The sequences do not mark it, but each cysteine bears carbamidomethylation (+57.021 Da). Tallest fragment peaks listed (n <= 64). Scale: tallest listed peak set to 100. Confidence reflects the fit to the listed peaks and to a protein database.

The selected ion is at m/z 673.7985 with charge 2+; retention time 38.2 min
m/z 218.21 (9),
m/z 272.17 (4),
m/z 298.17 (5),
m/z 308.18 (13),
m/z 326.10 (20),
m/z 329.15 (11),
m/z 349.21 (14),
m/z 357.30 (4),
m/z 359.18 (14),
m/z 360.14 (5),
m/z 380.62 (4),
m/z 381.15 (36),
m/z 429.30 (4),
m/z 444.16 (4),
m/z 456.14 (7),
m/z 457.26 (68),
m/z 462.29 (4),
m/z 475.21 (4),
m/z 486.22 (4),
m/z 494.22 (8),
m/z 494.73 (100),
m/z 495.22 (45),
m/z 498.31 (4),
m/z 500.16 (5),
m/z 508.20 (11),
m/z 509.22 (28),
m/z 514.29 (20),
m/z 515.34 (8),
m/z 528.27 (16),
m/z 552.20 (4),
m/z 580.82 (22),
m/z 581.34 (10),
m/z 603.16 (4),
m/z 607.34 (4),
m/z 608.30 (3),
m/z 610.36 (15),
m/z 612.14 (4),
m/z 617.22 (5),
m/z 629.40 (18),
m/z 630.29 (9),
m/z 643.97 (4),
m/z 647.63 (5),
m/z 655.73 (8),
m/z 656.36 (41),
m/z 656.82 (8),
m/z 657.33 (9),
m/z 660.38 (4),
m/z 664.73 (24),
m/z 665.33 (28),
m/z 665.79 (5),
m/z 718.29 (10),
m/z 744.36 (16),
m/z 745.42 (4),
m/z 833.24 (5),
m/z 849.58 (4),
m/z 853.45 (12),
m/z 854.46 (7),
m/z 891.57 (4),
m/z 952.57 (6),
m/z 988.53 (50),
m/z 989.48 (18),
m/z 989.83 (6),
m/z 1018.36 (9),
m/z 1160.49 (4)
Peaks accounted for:
272.17 → y2
329.15 → y3
457.26 → y4
514.29 → y5
629.40 → y6
744.36 → y7
891.57 → y8
988.53 → y9
494.73 → y9++
552.20 → y10++
1160.49 → y11
580.82 → y11++
359.18 → b4
456.14 → b5
603.16 → b6
718.29 → b7
833.24 → b8
1018.36 → b10
664.73 → precursor-H2O++
360.14 → b4 isotope
515.34 → y5 isotope
630.29 → y6 isotope
745.42 → y7 isotope
989.48 → y9 isotope
Best hit: GEGDPFDDGKGPR (prob. 99%)
Mass error: -5.5 ppm
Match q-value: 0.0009
From protein: Uncharacterized protein (AB1Y20_001293, A0AB34KC49)
Position in protein: 40-52
Neutral mass: 1345.582 Da
Termini: one end was not made by the enzyme

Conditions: The sample was taken from Prymnesium parvum. Sample details: strain: 12B1; material: lyophilized cell pellet; extract: tryptic peptides (urea/SDS lysate). The enzyme used for digestion was trypsin. MS/MS on Orbitrap Fusion, fragmentation by CID. The fragment scans are low resolution (about ±0.5 m/z).